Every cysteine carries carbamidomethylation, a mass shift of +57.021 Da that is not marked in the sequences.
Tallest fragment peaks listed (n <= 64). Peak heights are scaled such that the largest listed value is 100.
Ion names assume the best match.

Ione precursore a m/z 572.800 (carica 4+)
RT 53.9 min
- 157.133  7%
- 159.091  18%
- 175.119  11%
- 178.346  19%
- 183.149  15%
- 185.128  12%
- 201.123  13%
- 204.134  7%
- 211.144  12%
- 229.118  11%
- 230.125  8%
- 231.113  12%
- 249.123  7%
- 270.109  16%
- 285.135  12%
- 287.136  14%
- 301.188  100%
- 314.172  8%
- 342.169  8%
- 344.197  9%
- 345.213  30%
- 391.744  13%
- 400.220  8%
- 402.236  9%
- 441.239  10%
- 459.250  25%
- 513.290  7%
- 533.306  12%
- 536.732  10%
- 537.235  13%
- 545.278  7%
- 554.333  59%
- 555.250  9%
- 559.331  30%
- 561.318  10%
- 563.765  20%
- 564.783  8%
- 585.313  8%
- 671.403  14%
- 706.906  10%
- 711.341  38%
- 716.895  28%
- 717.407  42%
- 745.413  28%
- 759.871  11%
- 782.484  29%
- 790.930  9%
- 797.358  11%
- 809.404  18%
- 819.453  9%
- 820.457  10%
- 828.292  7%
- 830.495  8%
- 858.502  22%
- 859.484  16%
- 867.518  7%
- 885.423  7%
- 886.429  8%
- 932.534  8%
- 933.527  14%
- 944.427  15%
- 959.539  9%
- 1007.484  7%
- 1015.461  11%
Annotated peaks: {"y1 +R": 175.119, "y3 +HF": 459.250, "y3^2": 230.125, "y5 +VL": 671.403, "y7 +PV": 867.518, "y14^2": 790.930, "b14^2": 711.341, "b15^2 +P": 759.871, "b16^2 +V": 809.404, "y3-H2O": 441.239, "a2": 231.113}
Call: [Gln->pyro-Glu]-QFVGHGVGSVFHADPVVLHFR
Match confidence: 90%
Modified residues: cyclisation to pyroglutamate on the N-terminus | Molecular formula: C108H154N30O26 | Intensity explained: 16% | Backbone bonds with an ion: 6 of 20 | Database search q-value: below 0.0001 | Measured neutral mass: 2287.171 Da | Order not shown by the fragments: Q1-V7, G8-D14, V17-L18, H19-F20
Probable co-eluting peptide: LAELGVLSWR, 2+, precursor 572.33. Ions: b2 185.128, b3 314.172, y4 561.318, y6 717.407, y7 830.495, y8 959.539

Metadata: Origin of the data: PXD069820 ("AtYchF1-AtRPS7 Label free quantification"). The sample analysed here came from Arabidopsis thaliana. Conditions of this sample: material: whole seedlings; time: 11 days old. The protease used was trypsin. Spectra were recorded on Orbitrap Fusion Lumos using HCD fragmentation.